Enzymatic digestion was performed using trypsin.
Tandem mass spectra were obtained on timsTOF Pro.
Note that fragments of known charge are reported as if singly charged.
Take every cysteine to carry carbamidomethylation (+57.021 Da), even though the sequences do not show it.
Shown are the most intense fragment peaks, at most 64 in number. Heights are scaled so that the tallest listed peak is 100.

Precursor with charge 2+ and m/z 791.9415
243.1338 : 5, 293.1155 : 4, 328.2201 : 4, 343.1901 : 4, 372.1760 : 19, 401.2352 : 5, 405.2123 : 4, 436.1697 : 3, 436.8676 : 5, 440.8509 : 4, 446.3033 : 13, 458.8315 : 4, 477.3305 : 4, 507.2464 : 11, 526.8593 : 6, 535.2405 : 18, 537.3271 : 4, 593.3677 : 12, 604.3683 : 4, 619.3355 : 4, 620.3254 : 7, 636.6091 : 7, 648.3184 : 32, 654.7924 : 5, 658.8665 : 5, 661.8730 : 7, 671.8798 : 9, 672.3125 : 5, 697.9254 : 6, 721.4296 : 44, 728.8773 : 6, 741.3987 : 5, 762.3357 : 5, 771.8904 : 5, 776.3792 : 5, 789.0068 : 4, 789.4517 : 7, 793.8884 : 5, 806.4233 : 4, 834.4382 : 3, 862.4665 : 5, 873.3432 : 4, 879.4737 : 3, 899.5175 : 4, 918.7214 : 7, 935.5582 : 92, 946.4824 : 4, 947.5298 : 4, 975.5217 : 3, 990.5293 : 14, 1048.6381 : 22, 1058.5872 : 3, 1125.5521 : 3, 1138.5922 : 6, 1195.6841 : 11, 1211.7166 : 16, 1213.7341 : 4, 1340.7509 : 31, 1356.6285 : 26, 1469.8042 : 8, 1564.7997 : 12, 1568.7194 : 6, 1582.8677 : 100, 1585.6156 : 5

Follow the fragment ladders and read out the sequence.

The precursor has m/z 791.9415 and charge 2+, which gives a neutral mass of 1581.868 Da.

y series | from C-terminus | start H2O + H+ (19.018):
y(n) 446.3033: +427.2855 = residues left unassigned
y(n) 593.3677: +147.0644 = F
y(n) 721.4296: +128.0619 = Q
y(n) 935.5582: +214.1286 = a gap, perhaps L/I + T
y(n) 1048.6381: +113.0799 = L/I
y(n) 1211.7166: +163.0785 = Y
y(n) 1340.7509: +129.0343 = E
y(n) 1469.8042: +129.0533 = E
What is left from the last y ion to MH+: 113.07 = L/I

b series from the N-terminal end, starting value H+ (1.007):
b2 243.1338: +242.1265 = a gap, perhaps E + L/I, or K + N
b3 372.1760: +129.0422 = E
b4 535.2405: +163.0645 = Y
b5 648.3184: +113.0779 = L/I
b(n) 862.4665: +214.1481 = a gap, perhaps L/I + T
b(n) 990.5293: +128.0628 = Q

What the steps support is LEEYL(214.1481 Da)QF(427.2855 Da); they leave the rest open. L is written for L/I.

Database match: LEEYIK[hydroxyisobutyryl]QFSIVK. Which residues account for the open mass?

The gap of 214.1481 is K[hydroxyisobutyryl], calculated 214.132.
The gap of 427.2855 is SIVK, calculated 427.279.
Calculated mass 1581.865 Da; observed 1581.868 Da.

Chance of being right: 90%
Ion assignments: 243.13 is b2+; 293.12 is int. EY; 372.18 is b3+; 446.30 is y4+; 507.25 is a4+; 535.24 is b4+; 593.37 is y5+; 648.32 is b5+; 661.87 is y10-H2O++; 721.43 is y6+; 862.47 is b6+; 935.56 is y7+; 990.53 is b7+; 1048.64 is y8+; 1211.72 is y9+; 1340.75 is y10+; 1469.80 is y11+; 1582.87 is prec+